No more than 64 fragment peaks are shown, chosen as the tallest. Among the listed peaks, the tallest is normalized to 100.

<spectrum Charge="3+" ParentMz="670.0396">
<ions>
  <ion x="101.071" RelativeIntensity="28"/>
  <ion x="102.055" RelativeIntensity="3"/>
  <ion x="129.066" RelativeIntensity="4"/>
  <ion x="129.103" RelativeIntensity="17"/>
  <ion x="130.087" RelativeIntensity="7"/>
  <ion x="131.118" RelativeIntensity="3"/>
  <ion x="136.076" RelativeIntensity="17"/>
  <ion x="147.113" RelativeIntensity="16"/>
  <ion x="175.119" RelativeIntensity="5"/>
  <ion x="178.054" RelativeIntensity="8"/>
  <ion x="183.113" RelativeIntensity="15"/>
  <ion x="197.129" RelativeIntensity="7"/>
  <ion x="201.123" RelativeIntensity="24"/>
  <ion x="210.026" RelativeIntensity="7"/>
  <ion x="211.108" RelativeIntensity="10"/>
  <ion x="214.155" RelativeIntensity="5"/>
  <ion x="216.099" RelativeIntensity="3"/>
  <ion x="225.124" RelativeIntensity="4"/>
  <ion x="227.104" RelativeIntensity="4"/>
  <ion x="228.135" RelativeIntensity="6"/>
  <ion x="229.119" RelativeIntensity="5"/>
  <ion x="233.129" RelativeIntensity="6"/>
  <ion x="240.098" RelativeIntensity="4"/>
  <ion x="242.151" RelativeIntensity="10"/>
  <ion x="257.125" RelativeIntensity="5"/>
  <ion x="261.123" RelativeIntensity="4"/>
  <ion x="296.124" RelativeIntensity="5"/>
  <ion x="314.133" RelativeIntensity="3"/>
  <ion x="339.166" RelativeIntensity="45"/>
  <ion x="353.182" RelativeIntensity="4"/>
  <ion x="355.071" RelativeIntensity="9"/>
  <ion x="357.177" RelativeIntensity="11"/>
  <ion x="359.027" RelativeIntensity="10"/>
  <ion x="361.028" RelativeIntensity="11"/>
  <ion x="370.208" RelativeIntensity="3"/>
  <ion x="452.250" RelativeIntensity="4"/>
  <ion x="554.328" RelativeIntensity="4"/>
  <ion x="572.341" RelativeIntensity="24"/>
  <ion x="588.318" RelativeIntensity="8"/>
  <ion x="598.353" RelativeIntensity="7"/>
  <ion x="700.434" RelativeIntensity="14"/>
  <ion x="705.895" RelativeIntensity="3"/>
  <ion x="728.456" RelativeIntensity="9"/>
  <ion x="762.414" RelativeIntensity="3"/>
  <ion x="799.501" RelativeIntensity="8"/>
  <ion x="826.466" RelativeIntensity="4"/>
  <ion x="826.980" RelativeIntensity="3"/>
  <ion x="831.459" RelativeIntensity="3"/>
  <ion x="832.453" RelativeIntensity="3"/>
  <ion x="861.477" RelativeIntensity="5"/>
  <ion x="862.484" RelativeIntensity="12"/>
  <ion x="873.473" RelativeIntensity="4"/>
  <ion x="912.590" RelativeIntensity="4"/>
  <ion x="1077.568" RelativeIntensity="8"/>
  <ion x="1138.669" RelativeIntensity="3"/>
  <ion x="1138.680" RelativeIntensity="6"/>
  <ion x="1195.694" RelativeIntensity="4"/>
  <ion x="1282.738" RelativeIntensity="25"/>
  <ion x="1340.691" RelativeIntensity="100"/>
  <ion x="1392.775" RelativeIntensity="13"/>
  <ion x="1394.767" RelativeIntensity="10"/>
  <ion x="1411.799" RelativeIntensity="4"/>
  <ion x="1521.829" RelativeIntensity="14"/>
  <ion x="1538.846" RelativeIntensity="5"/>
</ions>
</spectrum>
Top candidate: unassigned

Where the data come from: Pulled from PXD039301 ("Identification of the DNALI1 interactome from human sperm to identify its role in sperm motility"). The sample material stems from Homo sapiens. Digest: trypsin. Acquired on Orbitrap Fusion. Processing: isotope clusters collapsed and converted to charge 1; other peaks left as measured.